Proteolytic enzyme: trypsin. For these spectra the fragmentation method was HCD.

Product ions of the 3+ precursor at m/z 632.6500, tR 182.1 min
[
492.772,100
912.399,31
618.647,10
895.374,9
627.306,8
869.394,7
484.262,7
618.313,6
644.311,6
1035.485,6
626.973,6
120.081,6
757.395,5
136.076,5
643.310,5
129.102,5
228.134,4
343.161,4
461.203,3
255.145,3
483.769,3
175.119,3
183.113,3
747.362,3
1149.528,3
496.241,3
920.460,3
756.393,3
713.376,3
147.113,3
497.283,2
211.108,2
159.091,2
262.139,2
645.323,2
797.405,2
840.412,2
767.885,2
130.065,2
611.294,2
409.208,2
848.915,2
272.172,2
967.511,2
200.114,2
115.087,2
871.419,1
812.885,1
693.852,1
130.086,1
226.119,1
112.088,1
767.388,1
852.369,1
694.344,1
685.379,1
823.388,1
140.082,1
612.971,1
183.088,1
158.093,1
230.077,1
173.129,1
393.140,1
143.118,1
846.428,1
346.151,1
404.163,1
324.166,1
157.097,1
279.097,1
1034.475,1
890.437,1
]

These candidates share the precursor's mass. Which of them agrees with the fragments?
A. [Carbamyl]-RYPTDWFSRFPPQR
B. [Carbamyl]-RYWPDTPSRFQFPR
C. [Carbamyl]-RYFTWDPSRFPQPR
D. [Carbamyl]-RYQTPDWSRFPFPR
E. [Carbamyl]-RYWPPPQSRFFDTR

Chosen: C ([Carbamyl]-RYFTWDPSRFPQPR).

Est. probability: 0.99
Marked peaks:
mz,ion
112.09,imm R-NH3
120.08,imm F
136.08,imm Y
158.09,y1-NH3
159.09,imm W
175.12,y1
200.11,b1
226.12,internal PQ
255.15,y2-NH3
272.17,y2
346.15,b2-NH3
483.77,y8-H2O 2+
484.26,y8-NH3 2+
492.77,y8 2+
497.28,y4
611.29,b4
626.97,precursor-NH3 3+
627.31,precursor-NH3 3+ isotope
693.85,y11 2+
713.38,internal PSRFPQ
767.39,y12 2+
767.89,y12 2+ isotope
812.89,b12 2+
848.92,y13 2+
895.37,b6-NH3
912.40,b6
967.51,y8-NH3